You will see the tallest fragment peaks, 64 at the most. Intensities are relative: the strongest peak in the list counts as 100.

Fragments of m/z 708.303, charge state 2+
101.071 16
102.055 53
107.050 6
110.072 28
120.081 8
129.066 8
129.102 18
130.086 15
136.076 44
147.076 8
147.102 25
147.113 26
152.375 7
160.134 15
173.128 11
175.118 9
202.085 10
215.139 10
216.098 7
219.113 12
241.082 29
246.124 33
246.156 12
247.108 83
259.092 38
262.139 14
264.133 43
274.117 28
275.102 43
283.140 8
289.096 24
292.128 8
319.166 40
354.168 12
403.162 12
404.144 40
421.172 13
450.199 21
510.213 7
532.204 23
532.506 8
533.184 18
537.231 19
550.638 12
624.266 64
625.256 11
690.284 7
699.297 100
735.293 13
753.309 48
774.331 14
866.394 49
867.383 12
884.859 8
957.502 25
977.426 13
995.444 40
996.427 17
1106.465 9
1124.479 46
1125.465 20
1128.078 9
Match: QYEELESSMGDK (confidence 0.99)
Modifications: none
Theoretical neutral mass: 1414.5922 Da
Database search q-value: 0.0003
Precursor neutral mass: 1414.591 Da
Peaks accounted for: a1 at 101.071, imm(E) at 102.055, y1-H2O at 129.102, y1-NH3 at 130.086, imm(Y) at 136.076, y1 at 147.113, int EE-H2O at 241.082, int EE at 259.092, y2 at 262.139, a2 at 264.133, b2-H2O at 274.117, b2-NH3 at 275.102, b2 at 292.128, y3 at 319.166, b3-H2O at 403.162, b3-NH3 at 404.144, b3 at 421.172, y4 at 450.199, b4-H2O at 532.204, b4-NH3 at 533.184, y5 at 537.231, y6 at 624.266, parent-H2O^2 at 699.297, y7-H2O at 735.293, y7 at 753.309, b6-H2O at 774.331, y8 at 866.394, y9-H2O at 977.426, y9 at 995.444, y10-H2O at 1106.465, y10 at 1124.479

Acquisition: For digestion, trypsin was used. Instrument: Q Exactive HF (fragmentation by HCD).